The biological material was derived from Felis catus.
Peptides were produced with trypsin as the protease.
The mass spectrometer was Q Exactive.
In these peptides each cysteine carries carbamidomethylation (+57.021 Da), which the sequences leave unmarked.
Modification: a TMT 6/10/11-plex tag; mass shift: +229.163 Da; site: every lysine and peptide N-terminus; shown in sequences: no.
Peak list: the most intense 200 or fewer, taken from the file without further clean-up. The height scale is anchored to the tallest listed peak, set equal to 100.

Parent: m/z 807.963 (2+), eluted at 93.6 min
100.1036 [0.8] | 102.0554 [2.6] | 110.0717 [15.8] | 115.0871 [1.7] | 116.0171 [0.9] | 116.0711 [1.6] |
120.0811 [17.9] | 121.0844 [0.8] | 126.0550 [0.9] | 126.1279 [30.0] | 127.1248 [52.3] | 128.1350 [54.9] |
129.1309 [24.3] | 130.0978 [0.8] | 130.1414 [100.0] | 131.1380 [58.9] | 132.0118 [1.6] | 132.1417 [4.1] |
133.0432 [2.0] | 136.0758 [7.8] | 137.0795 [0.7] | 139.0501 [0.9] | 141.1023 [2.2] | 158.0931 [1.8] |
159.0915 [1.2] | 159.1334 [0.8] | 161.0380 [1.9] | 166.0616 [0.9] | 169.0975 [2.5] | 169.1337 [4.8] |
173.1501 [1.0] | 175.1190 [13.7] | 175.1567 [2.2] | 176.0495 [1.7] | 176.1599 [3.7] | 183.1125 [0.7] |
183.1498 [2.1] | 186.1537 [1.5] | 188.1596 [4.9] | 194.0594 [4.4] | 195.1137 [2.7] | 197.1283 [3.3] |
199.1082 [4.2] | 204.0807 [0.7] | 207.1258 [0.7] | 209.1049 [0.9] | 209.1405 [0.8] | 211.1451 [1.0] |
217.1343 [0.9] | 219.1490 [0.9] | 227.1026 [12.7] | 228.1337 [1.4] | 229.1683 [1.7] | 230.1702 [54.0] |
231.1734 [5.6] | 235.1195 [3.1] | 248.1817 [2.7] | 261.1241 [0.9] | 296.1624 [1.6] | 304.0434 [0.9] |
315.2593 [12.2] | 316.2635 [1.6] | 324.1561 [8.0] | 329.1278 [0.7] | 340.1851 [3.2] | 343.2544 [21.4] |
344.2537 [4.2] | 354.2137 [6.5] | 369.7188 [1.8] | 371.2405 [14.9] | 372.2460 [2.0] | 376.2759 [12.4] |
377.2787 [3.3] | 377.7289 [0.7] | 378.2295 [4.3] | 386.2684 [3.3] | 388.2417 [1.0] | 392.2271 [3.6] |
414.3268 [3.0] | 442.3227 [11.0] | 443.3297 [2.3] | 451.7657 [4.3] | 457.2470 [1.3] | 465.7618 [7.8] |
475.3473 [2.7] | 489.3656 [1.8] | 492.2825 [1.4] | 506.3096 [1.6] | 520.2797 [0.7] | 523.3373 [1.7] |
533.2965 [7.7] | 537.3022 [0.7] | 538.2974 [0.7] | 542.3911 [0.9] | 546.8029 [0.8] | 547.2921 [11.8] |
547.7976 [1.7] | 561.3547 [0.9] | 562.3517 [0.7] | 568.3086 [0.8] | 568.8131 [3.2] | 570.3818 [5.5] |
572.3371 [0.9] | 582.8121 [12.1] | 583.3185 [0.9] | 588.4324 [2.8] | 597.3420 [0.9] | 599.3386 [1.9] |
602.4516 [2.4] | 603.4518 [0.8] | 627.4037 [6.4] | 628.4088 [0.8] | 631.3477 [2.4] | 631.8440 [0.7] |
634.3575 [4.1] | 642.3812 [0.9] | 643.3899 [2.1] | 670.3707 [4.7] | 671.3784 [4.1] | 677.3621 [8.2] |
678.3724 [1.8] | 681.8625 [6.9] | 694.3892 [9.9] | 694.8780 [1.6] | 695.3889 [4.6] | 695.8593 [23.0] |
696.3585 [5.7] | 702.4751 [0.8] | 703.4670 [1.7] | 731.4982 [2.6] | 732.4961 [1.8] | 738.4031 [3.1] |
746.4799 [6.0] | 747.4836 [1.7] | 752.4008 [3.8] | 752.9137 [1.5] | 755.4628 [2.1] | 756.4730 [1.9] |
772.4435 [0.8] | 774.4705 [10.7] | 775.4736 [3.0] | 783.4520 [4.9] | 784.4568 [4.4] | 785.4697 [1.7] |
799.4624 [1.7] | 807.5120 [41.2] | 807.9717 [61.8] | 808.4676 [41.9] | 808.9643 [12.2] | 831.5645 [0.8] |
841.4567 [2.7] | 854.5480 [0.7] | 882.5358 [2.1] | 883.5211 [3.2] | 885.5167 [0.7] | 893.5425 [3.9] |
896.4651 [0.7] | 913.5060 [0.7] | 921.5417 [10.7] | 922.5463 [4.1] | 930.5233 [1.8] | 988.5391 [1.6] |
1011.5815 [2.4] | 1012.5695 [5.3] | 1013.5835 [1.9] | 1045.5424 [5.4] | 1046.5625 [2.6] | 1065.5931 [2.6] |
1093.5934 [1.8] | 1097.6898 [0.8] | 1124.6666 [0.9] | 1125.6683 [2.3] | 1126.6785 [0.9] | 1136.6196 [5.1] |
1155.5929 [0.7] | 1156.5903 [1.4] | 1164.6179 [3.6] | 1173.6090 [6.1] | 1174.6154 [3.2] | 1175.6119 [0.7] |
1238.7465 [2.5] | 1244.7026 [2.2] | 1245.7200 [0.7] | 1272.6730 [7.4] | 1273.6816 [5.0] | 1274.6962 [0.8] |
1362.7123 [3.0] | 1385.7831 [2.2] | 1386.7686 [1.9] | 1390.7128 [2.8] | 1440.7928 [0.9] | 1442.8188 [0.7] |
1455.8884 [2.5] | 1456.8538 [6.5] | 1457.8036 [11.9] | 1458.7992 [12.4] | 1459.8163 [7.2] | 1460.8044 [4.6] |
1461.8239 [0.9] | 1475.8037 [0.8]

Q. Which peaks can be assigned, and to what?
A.
ion	m/z
imm(E)	102.0554
imm(F)	120.0811
imm(F)+i	121.0844
reporter	126.1279
reporter	127.1248
reporter	128.1350
reporter	129.1309
reporter	130.1414
reporter	131.1380
reporter+i	132.1417
y1-NH3	158.0931
y1	175.1190
cleaved tag	230.1702
cleaved tag+i	231.1734
a1	315.2593
a1+i	316.2635
internal PPE	324.1561
b1	343.2544
y3-NH3	354.2137
y3	371.2405
y3+i	372.2460
a2	414.3268
b2	442.3227
b2+i	443.3297
internal PPEPV	520.2797
a3	542.3911
b3	570.3818
y5	597.3420
b4	627.4037
b4+i	628.4088
y6-NH3	677.3621
y6	694.3892
y6+i	695.3889
a5	746.4799
a5+i	747.4836
b5	774.4705
b5+i	775.4736
y7	841.4567
a6	893.5425
b6	921.5417
b6+i	922.5463
y9	1045.5424
y10-H2O	1155.5929
y10	1173.6090
y10+i	1174.6154
y10+2i	1175.6119
y11	1272.6730
y11+i	1273.6816
y11+2i	1274.6962

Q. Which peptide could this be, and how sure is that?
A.
- LVQGFFPPEPVR, probability 0.99

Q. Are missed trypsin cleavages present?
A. There are none.

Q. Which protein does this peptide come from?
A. IgA constant region (A0A291NGR8), residues 68 to 79; the same sequence is also encoded elsewhere (other genes: 20).

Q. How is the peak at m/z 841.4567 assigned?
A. The signal at m/z 841.4567 is annotated y7: the last 7 residues (FPPEPVR), charge 1+.